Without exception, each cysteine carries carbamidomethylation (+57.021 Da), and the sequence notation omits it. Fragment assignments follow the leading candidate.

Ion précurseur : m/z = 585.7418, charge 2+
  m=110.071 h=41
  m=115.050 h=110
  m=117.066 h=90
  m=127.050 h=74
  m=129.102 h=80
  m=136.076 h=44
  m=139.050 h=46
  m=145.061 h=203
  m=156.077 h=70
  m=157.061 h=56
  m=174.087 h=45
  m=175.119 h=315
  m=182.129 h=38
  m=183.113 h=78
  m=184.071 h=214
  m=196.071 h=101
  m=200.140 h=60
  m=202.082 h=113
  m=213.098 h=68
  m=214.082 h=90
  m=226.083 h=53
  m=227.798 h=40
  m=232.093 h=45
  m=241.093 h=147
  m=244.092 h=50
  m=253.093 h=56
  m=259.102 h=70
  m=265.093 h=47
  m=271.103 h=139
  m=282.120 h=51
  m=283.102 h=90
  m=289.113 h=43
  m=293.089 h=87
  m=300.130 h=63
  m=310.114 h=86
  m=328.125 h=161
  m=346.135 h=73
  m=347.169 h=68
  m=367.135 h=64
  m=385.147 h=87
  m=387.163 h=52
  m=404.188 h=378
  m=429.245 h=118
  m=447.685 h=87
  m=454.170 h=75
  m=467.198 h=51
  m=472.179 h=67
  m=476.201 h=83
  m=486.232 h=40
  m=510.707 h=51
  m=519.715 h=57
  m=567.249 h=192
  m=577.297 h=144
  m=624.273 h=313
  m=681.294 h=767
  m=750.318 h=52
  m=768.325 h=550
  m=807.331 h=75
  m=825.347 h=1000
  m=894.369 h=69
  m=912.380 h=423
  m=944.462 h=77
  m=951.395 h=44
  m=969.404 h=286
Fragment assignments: 175.119 -> y1 | 347.169 -> y3 | 404.188 -> y4 | 567.249 -> y5 | 624.273 -> y6 | 681.294 -> y7 | 768.325 -> y8 | 825.347 -> y9 | 912.380 -> y10 | 969.404 -> y11 | 115.050 -> b2 | 202.082 -> b3 | 259.102 -> b4 | 346.135 -> b5 | 387.163 -> y4-NH3 | 750.318 -> y8-H2O | 807.331 -> y9-H2O | 894.369 -> y10-H2O | 447.685 -> y10-H2O++ | 951.395 -> y11-H2O | 476.201 -> y11-H2O++ | 519.715 -> y12-H2O++ | 184.071 -> b3-H2O | 241.093 -> b4-H2O | 328.125 -> b5-H2O | 385.147 -> b6-H2O | 472.179 -> b7-H2O | 174.087 -> a3 | 117.066 -> internal-GS-CO | 127.050 -> internal-GS-H2O | 145.061 -> internal-GS | 214.082 -> internal-SGS-H2O | 232.093 -> internal-SGS | 289.113 -> internal-GSGS | 136.076 -> immonium Y
Candidate peptides: {"GGSGSGSGGYGGDR": "99%"}
Mass error: -0.6 ppm
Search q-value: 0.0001
From protein: TAF15 RNA polymerase II, TATA box binding protein (TBP)-associated factor (Taf15, Q8BQ46)
Neutral mass: 1169.469 Da
Order not fixed by the main ion series: G12-D13

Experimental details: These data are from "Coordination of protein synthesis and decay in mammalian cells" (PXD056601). Organism of origin: Mus musculus. Protease used: trypsin. Setup: Orbitrap Exploris 480, HCD.